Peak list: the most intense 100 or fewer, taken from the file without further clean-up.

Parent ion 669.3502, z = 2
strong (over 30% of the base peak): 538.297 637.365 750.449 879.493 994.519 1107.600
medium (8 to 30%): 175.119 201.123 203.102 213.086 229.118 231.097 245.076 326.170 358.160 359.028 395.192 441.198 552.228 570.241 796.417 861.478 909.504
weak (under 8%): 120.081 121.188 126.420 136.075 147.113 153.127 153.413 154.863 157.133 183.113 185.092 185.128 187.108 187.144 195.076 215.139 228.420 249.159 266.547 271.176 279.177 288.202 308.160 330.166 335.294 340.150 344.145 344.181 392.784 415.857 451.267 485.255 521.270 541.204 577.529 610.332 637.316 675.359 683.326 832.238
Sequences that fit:
#1 ETLDELVSYIR 0.99
Modified residues: none
Monoisotopic mass: 1336.6874 Da
Bond coverage: 9 of 10
Source protein: Putative N-acetylmannosamine-6-phosphate 2-epimerase (nanE, P65516)
Protein positions: 103-113
Species: Staphylococcus aureus
Precursor neutral mass: 1336.686 Da
Residues the ladder does not order: E1-T2
Marked peaks:
- 136.075: Y immonium
- 175.119: y1
- 187.108: internal VS
- 187.144: internal TL-CO
- 201.123: internal LD-CO
- 203.102: a2
- 213.086: b2-H2O
- 215.139: internal TL
- 229.118: internal LD
- 231.097: b2
- 245.076: internal DE
- 271.176: y2-NH3
- 288.202: y2
- 326.170: b3-H2O
- 330.166: internal TLD
- 340.150: internal LDE-H2O
- 344.181: b3
- 358.160: internal LDE
- 441.198: b4-H2O
- 451.267: y3
- 521.270: y4-NH3
- 538.297: y4
- 570.241: b5-H2O
- 637.365: y5
- 683.326: b6-H2O
- 750.449: y6
- 861.478: y7-H2O
- 879.493: y7
- 994.519: y8
- 1107.600: y9

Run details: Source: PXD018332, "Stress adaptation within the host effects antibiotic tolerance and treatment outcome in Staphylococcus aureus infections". The sample comes from Staphylococcus aureus. The sample: extract: insoluble protein fraction, trypsin digest. Enzyme: trypsin. These spectra were measured on Q Exactive.